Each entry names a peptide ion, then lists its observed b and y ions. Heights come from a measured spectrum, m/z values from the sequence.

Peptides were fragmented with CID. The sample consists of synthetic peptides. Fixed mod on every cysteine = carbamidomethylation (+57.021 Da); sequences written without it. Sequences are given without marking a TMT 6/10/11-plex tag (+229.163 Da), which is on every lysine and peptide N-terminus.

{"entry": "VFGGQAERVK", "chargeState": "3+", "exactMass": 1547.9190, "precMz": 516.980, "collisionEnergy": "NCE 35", "peaks": [[188.6415, 3, "y1^2"], [316.2263, 28, "y3^2"], [329.2386, 20, "b1"], [376.2757, 50, "y1"], [380.7476, 3, "y4^2"], [416.2661, 3, "y5^2"], [475.3441, 44, "y2"], [476.3070, 22, "b2"], [480.2954, 2, "y6^2"], [508.8062, 3, "y7^2"], [533.3285, 11, "b3"], [537.3169, 39, "y8^2"], [537.7983, 20, "b8^2"], [587.3325, 9, "b9^2"], [590.3500, 15, "b4"], [610.8511, 100, "y9^2"], [631.4453, 3, "y3"], [718.4086, 24, "b5"], [789.4457, 13, "b6"], [831.5250, 1, "y5"], [918.4882, 16, "b7"], [1016.6050, 1, "y7"], [1073.6265, 1, "y8"], [1220.6949, 1, "y9"]]}

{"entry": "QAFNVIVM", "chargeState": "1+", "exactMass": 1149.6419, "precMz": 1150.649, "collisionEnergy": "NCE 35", "peaks": [[358.2288, 3, "b1"], [429.2659, 4, "b2"], [576.3343, 8, "b3"], [690.3773, 28, "b4"], [789.4457, 66, "b5"], [902.5297, 94, "b6"], [1001.5981, 100, "b7"]]}

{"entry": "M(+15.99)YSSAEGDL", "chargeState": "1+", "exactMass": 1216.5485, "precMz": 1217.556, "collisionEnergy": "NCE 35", "peaks": [[377.2056, 2, "b1"], [540.2689, 7, "b2"], [627.3010, 7, "b3"], [714.3330, 8, "b4"], [785.3701, 11, "b5"], [841.3574, 3, "y8"], [914.4127, 41, "b6"], [971.4341, 10, "b7"], [1086.4611, 100, "b8"]]}

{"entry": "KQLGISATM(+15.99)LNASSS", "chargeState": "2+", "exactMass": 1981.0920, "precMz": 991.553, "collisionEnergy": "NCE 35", "peaks": [[465.1940, 2, "y5"], [578.8763, 13, "b7^2"], [587.4281, 11, "b1"], [629.4002, 18, "b8^2"], [702.9179, 30, "b9^2"], [715.4867, 11, "b2"], [725.3134, 1, "y7"], [759.4599, 32, "b10^2"], [816.4814, 87, "b11^2"], [826.3611, 4, "y8"], [828.5707, 22, "b3"], [851.9999, 100, "b12^2"], [885.5922, 21, "b4"], [895.5159, 66, "b13^2"], [939.0320, 45, "b14^2"], [998.6763, 25, "b5"], [1085.7083, 16, "b6"], [1154.5358, 2, "y12"], [1156.7454, 22, "b7"], [1257.7931, 19, "b8"], [1267.6199, 1, "y13"], [1395.6785, 2, "y14"], [1404.8285, 9, "b9"], [1517.9126, 6, "b10"], [1631.9554, 1, "b11"]]}

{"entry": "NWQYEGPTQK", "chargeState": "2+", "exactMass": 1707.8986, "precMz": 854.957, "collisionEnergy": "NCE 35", "peaks": [[344.2131, 26, "b1"], [376.2757, 17, "y1"], [504.3343, 11, "y2"], [526.2847, 1, "y7^2"], [530.2924, 20, "b2"], [590.3140, 2, "y8^2"], [605.3820, 5, "y3"], [658.3510, 41, "b3"], [683.3536, 1, "y9^2"], [702.4348, 22, "y4"], [759.4562, 100, "y5"], [821.4144, 30, "b4"], [888.4988, 29, "y6"], [950.4570, 76, "b5"], [1007.4784, 18, "b6"], [1051.5621, 46, "y7"], [1179.6207, 16, "y8"], [1205.5789, 6, "b8"], [1333.6375, 11, "b9"], [1365.7001, 15, "y9"]]}

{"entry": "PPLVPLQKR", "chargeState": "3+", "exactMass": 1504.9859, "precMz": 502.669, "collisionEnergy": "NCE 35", "peaks": [[175.1190, 18, "y1"], [266.6920, 4, "y2^2"], [327.2230, 2, "b1"], [424.2757, 4, "b2"], [435.7898, 24, "y5^2"], [485.3240, 18, "y6^2"], [532.3768, 4, "y2"], [537.3598, 22, "b3"], [541.8660, 4, "y7^2"], [590.3924, 47, "y8^2"], [636.4282, 41, "b4"], [660.4354, 4, "y3"], [666.4444, 100, "b8^2"], [773.5195, 2, "y4"], [846.5651, 4, "b6"], [870.5723, 16, "y5"], [969.6407, 2, "y6"], [1179.7775, 4, "y8"]]}

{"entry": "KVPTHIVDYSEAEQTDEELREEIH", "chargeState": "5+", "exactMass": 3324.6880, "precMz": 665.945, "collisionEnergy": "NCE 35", "peaks": [[269.1608, 6, "y2"], [294.2177, 2, "b1^2"], [341.2235, 23, "b5^3"], [343.7519, 4, "b2^2"], [378.9182, 32, "b6^3"], [398.2034, 1, "y3"], [398.7192, 3, "y6^2"], [411.9410, 24, "b7^3"], [442.8021, 18, "b4^2"], [450.2833, 93, "b8^3"], [463.2405, 1, "y7^2"], [466.8880, 3, "y11^3"], [504.6377, 22, "b9^3"], [511.3316, 83, "b5^2"], [527.7618, 75, "y8^2"], [533.6484, 33, "b10^3"], [567.8736, 29, "b6^2"], [576.5955, 43, "y14^3"], [585.2753, 13, "y9^2"], [587.4281, 3, "b1"], [600.3416, 68, "b12^3"], [605.6061, 2, "y15^3"], [617.4078, 16, "b7^2"], [635.7991, 33, "y10^2"], [643.3558, 29, "b13^3"], [674.9213, 56, "b8^2"], [683.3471, 4, "y5"], [686.4965, 10, "b2"], [699.8284, 33, "y11^2"], [719.7246, 10, "b15^3"], [731.3257, 4, "y18^3"], [756.4529, 24, "b9^2"], [758.0669, 8, "b16^3"], [764.3497, 53, "y12^2"], [769.0204, 4, "y19^3"], [783.5493, 2, "b3"], [796.4312, 3, "y6"], [799.8683, 100, "y13^2"], [801.0811, 23, "b17^3"], [814.7067, 2, "y20^3"], [844.0953, 7, "b18^3"], [848.3893, 1, "y21^3"], [864.3896, 68, "y14^2"], [880.7402, 2, "y22^3"], [881.7900, 4, "b19^3"], [884.5970, 2, "b4"], [900.0088, 24, "b12^2"], [907.9056, 51, "y15^2"], [925.4738, 2, "y7"], [933.8237, 4, "b20^3"], [964.5301, 13, "b13^2"], [976.8379, 5, "b21^3"], [989.4373, 30, "y16^2"], [1019.8521, 31, "b22^3"], [1028.5594, 3, "b14^2"], [1046.9507, 67, "y17^2"], [1054.5164, 3, "y8"], [1096.4850, 30, "y18^2"], [1153.0270, 2, "y19^2"], [1169.5433, 1, "y9"], [1270.5909, 1, "y10"]]}

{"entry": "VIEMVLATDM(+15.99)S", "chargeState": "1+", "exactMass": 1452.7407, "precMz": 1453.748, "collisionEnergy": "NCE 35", "peaks": [[442.3227, 4, "b2"], [571.3653, 27, "b3"], [702.4058, 43, "b4"], [801.4742, 84, "b5"], [914.5582, 97, "b6"], [985.5953, 100, "b7"], [1086.6431, 40, "b8"], [1201.6699, 94, "b9"], [1348.7053, 26, "b10"]]}

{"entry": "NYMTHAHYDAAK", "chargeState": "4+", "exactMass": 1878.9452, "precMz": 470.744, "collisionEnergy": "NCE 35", "peaks": [[224.1601, 6, "y2^2"], [259.6786, 2, "y3^2"], [344.2131, 3, "b1"], [362.1780, 5, "b7^3"], [376.2757, 100, "y1"], [381.2032, 5, "y8^3"], [398.7238, 9, "y5^2"], [414.8858, 7, "y9^3"], [416.5325, 8, "b8^3"], [438.7154, 10, "b5^2"], [447.3128, 55, "y2"], [454.8748, 86, "b9^3"], [458.5659, 7, "y10^3"], [474.2340, 1, "b6^2"], [478.5538, 44, "b10^3"], [502.7718, 38, "y7^2"], [507.2765, 22, "b2"], [512.9204, 1, "y11^3"], [518.3500, 46, "y3"], [542.7634, 53, "b7^2"], [571.3012, 20, "y8^2"], [621.8251, 25, "y9^2"], [624.2951, 13, "b8^2"], [633.3769, 19, "y4"], [638.3170, 9, "b3"], [681.8085, 45, "b9^2"], [687.3453, 1, "y10^2"], [717.3271, 48, "b10^2"], [739.3646, 6, "b4"], [752.8456, 1, "b11^2"], [796.4402, 3, "y5"], [947.4606, 3, "b6"]]}

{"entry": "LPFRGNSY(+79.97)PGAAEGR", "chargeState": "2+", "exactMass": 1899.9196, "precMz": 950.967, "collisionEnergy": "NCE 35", "peaks": [[343.2543, 24, "b1"], [361.1830, 6, "y3"], [432.2201, 9, "y4"], [501.2901, 2, "b7^2"], [503.2572, 4, "y5"], [560.2787, 4, "y6"], [579.7324, 1, "y11^2"], [587.3754, 6, "b3"], [622.8049, 1, "b8^2"], [657.3315, 76, "y7"], [699.8421, 2, "b10^2"], [731.3172, 39, "y13^2"], [735.3607, 16, "b11^2"], [743.4766, 23, "b4"], [770.8792, 19, "b12^2"], [779.8436, 100, "y14^2"], [800.4980, 5, "b5"], [835.4005, 9, "b13^2"], [863.9112, 16, "b14^2"], [900.3611, 8, "y8"], [914.5410, 25, "b6"], [987.3931, 18, "y9"], [1001.5730, 10, "b7"], [1101.4360, 5, "y10"], [1158.4575, 24, "y11"], [1244.6027, 21, "b8"], [1314.5586, 4, "y12"], [1398.6769, 4, "b10"], [1461.6271, 13, "y13"], [1469.7140, 7, "b11"], [1540.7511, 8, "b12"], [1558.6798, 28, "y14"], [1669.7937, 28, "b13"], [1726.8152, 6, "b14"]]}

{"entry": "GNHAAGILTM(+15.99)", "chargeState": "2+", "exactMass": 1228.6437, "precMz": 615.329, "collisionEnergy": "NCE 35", "peaks": [[267.1009, 40, "y2"], [340.6875, 8, "b5^2"], [369.1982, 59, "b6^2"], [380.1850, 34, "y3"], [401.2346, 5, "b2"], [415.2155, 5, "y8^2"], [425.7403, 76, "b7^2"], [472.2369, 1, "y9^2"], [482.2823, 79, "b8^2"], [493.2690, 5, "y4"], [532.8062, 93, "b9^2"], [538.2935, 18, "b3"], [550.2905, 20, "y5"], [609.3306, 19, "b4"], [621.3276, 1, "y6"], [680.3677, 28, "b5"], [692.3647, 6, "y7"], [737.3892, 14, "b6"], [829.4236, 2, "y8"], [850.4733, 100, "b7"], [963.5573, 76, "b8"], [1064.6050, 8, "b9"]]}

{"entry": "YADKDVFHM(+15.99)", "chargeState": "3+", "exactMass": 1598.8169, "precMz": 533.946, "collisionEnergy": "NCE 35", "peaks": [[166.0532, 5, "y1"], [303.1122, 7, "y2"], [393.2336, 16, "b1"], [450.1806, 2, "y3"], [464.2707, 2, "b2"], [511.2705, 5, "y6^2"], [526.2949, 30, "b5^2"], [549.2490, 7, "y4"], [575.8290, 25, "b6^2"], [579.2976, 7, "b3"], [649.3633, 100, "b7^2"], [717.8927, 48, "b8^2"]]}

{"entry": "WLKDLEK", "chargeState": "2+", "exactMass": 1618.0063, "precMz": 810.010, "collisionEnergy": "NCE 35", "peaks": [[376.2757, 26, "y1"], [416.2495, 10, "b1"], [501.3128, 22, "b4^2"], [505.3183, 11, "y2"], [529.3336, 8, "b2"], [545.8472, 5, "y5^2"], [557.8549, 2, "b5^2"], [602.3893, 11, "y6^2"], [618.4024, 88, "y3"], [622.3762, 11, "b6^2"], [733.4293, 41, "y4"], [886.5915, 17, "b3"], [1001.6184, 100, "b4"], [1090.6873, 18, "y5"], [1114.7025, 10, "b5"], [1203.7712, 17, "y6"], [1243.7451, 26, "b6"]]}

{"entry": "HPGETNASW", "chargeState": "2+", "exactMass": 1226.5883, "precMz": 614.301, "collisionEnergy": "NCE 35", "peaks": [[205.0972, 4, "y1"], [292.1292, 11, "y2"], [325.6766, 3, "b4^2"], [363.1663, 2, "y3"], [367.2291, 42, "b1"], [376.2004, 7, "b5^2"], [433.2219, 30, "b6^2"], [464.2819, 4, "b2"], [468.7405, 89, "b7^2"], [477.2092, 4, "y4"], [512.2565, 100, "b8^2"], [521.3033, 15, "b3"], [578.2569, 14, "y5"], [650.3459, 12, "b4"], [707.2995, 3, "y6"], [751.3936, 7, "b5"], [764.3210, 1, "y7"], [861.3737, 29, "y8"], [865.4365, 7, "b6"], [936.4736, 22, "b7"], [1023.5057, 8, "b8"]]}